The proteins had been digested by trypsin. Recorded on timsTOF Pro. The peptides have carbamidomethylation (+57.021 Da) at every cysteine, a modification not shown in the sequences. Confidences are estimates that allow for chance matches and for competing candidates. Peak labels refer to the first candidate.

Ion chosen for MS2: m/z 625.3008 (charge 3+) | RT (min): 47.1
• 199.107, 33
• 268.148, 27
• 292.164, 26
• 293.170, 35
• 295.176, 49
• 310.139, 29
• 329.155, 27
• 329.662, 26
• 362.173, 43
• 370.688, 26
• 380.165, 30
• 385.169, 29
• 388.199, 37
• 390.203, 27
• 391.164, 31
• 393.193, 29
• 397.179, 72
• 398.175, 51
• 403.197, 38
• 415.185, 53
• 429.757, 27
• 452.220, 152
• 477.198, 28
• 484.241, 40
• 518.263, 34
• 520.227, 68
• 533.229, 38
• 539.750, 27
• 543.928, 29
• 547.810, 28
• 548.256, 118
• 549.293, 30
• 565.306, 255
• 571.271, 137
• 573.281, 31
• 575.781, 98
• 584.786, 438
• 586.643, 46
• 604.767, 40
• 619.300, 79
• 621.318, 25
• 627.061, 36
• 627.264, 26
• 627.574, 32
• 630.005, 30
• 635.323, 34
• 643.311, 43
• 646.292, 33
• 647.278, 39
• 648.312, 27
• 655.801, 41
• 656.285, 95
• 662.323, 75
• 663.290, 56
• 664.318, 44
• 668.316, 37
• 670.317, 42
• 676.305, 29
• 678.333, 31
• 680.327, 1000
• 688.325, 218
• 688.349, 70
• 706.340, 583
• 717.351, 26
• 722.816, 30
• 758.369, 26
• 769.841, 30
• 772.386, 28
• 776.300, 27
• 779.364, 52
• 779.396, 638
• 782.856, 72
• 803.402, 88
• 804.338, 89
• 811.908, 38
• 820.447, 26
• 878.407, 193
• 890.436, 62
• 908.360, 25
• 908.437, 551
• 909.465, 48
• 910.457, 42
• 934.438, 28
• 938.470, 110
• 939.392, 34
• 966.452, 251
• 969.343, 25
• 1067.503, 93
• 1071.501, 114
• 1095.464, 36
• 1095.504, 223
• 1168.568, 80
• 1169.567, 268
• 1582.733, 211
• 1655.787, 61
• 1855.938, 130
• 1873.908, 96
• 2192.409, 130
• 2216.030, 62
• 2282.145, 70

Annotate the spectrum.
199.107	int(TP)
292.164	b2+
362.173	int(TPY)
390.203	y7++
393.193	b7-H2O++
415.185	int(PDTT)
452.220	y4+
539.750	b9-NH3++
548.256	b9++
565.306	y5+
575.781	y10-H2O++
584.786	y10++
619.300	prec-H2O+++
646.292	b11-H2O++
662.323	y6-H2O+
663.290	y6-NH3+
680.327	y6+
688.325	b6-H2O+
706.340	b6+
717.351	int(PYEVDL)
779.396	y7+
782.856	y14-H2O++
803.402	b7+
890.436	y8-H2O+
908.437	y8+
938.470	a8+
966.452	b8+
1067.503	a9+
1071.501	y9+
1095.504	b9+
1168.568	y10+
1582.733	y14+

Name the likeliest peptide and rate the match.
YKPDTTPYEVDLSSMK (99%)

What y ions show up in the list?
y4, y5, y6, y7, y8, y9, y10 and y14.

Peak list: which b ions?
b2, b6, b7, b8 and b9.